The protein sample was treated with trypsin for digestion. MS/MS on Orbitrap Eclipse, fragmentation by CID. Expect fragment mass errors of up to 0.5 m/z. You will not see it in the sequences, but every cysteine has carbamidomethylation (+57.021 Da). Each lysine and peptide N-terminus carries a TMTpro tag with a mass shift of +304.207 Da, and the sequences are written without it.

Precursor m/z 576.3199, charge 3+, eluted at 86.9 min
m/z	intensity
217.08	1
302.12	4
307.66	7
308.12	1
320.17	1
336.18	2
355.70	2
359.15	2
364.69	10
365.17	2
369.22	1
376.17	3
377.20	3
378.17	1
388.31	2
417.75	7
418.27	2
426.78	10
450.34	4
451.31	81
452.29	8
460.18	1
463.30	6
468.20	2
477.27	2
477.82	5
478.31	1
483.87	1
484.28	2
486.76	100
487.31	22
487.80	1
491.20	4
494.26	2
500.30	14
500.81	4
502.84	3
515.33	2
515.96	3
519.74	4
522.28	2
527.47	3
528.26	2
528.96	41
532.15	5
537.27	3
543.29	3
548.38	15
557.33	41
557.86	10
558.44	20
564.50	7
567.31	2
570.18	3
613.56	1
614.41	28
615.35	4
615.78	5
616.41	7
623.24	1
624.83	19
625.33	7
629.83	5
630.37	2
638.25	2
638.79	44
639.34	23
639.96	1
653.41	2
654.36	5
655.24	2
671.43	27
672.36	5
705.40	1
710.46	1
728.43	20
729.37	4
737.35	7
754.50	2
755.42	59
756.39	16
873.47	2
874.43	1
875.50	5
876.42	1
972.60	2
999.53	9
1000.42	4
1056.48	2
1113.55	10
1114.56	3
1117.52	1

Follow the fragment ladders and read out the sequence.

With a charge of 3+, the precursor at m/z 576.3199 amounts to 1725.938 Da as a neutral molecule.

y-ion series, C-terminus onward, starting at 19.018 (water plus a proton):
y1 451.31: +432.29 = K(+304.21)
y2 614.41: +163.10 = Y
y3 671.43: +57.02 = G
y4 728.43: +57.00 = G
y5 875.50: +147.07 = F
Whole peptide (MH+) minus the last y ion: 851.45 = a mass that would fit D + K(+304.21), after taking off the terminal +304.21

b series, N-terminal end first, starting from the mass of a proton (1.007):
b? 755.42: +754.41 = an unread stretch
b? 999.53: +244.11 = a mass that would fit D + E, or F + P, or L/I + M, or M(+15.99) + P
b? 1113.55: +114.02 = a gap consistent with N, or G + G
Delta (MH+ - H2O - last b): 595.38 = a mass that would fit K(+304.21) + Y

b 755.42 plus y 875.50 differs from the neutral mass plus two protons by 97.03 = P

These steps get as far as <754.41>PFGGYK, leaving the gaps open.

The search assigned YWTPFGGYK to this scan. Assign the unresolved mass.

Gap 754.41 -> [+304.2071]-YWT (754.397)
Peptide mass: 1725.938 Da (calculated).

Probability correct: 0.99
Ion assignments: 307.66 is y2++, 336.18 is y3++, 364.69 is y4++, 417.75 is b4-H2O++, 426.78 is b4++, 451.31 is y1, 452.29 is y1 iso1, 486.76 is y6++, 500.30 is b5++, 519.74 is b6-H2O++, 528.96 is b6++, 537.27 is y7++, 548.38 is b7-H2O++, 557.33 is b7++, 614.41 is y2, 615.35 is y2 iso1, 638.79 is b8++, 671.43 is y3, 672.36 is y3 iso1, 728.43 is y4, 729.37 is y4 iso1, 737.35 is b3-H2O, 755.42 is b3, 756.39 is b3 iso1, 875.50 is y5, 876.42 is y5 iso1, 999.53 is b5, 1000.42 is b5 iso1, 1113.55 is b7, 1114.56 is b7 iso1